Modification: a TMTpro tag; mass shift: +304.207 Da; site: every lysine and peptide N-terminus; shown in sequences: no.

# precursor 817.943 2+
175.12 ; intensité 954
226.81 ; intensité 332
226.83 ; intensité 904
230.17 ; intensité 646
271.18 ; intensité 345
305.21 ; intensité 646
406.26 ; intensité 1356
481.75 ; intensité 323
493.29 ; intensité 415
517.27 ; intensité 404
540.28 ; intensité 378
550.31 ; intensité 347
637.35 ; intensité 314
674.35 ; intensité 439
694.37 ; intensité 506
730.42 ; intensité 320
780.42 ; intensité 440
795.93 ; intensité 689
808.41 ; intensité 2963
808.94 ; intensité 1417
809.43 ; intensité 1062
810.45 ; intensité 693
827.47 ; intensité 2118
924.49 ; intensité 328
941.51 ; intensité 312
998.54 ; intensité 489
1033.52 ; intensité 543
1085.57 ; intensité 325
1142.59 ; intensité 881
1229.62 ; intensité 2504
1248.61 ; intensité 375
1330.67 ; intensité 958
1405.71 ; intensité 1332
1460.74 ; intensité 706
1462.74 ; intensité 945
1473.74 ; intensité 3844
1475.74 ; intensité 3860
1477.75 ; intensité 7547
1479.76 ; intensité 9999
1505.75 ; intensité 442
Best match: TSGSGNPGATNVLR (prob. 99%)
Monoisotopic mass: 1633.8708 Da
Bond coverage: 10 of 13
Observed mass: 1633.871 Da
Order taken from the database: G8-A9, T10-N11, V12-L13
Labelled peaks:
mz,ion
175.12,y1+
271.18,y2-NH3+
305.21,tag ion
406.26,b1+
493.29,b2+
540.28,internal PGATNV
550.31,b3+
637.35,b4+
694.37,b5+
730.42,y7+
780.42,a6+
808.41,b6+
808.94,parent-H2O++
809.43,parent-NH3++
810.45,y8-NH3+
827.47,y8+
924.49,y9-NH3+
941.51,y9+
998.54,y10+
1033.52,b9+
1085.57,y11+
1142.59,y12+
1229.62,y13+
1248.61,b11+

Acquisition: Proteolysis: trypsin. The measurements were made on Orbitrap Fusion Lumos.